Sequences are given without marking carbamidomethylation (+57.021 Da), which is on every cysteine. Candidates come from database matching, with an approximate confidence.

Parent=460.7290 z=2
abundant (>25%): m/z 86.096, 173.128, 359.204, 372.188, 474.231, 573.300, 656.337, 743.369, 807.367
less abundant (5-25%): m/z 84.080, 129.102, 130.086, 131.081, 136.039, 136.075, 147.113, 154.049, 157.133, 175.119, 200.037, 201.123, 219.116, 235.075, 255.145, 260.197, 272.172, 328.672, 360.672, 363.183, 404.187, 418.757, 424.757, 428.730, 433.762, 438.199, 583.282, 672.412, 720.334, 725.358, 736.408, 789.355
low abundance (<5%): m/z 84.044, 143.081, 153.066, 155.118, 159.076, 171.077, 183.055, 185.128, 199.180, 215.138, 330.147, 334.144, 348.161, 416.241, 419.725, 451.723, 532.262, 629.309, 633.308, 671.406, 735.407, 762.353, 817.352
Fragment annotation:
| m/z | ion |
|---|---|
| 86.096 | imm(L/I) |
| 173.128 | a2 |
| 175.119 | y1 |
| 201.123 | b2 |
| 235.075 | internal-SM(+15.99) |
| 255.145 | y2-NH3 |
| 272.172 | y2 |
| 328.672 | y6-CH4SO^2 |
| 330.147 | b3-H2O |
| 334.144 | internal-SM(+15.99)V |
| 348.161 | b3 |
| 359.204 | y3 |
| 360.672 | y6^2 |
| 372.188 | y7-CH4SO^2 |
| 404.187 | y7^2 |
| 428.730 | p-CH4SO^2 |
| 451.723 | p-H2O^2 |
| 474.231 | y4 |
| 573.300 | y5 |
| 656.337 | y6-CH4SO |
| 720.334 | y6 |
| 743.369 | y7-CH4SO |
| 789.355 | y7-H2O |
| 807.367 | y7 |
Top hit: ISM(+15.99)VDSPR
Conf.: near certain
Backbone bonds with an ion: 7 of 7
Protein match: Uncharacterized protein (KIW84_043268, A0A9D5AUG2)
Protein positions: 318-325
Species: Pisum sativum

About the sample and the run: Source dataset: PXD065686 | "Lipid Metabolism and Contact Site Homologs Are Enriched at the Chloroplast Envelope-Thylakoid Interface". Derived from Lathyrus oleraceus. Conditions of this sample: material: chloroplast membrane fraction; extract: sucrose gradient membrane fraction, in-gel tryptic digest. Proteins were cut into peptides with trypsin. The spectra were recorded on Orbitrap Eclipse.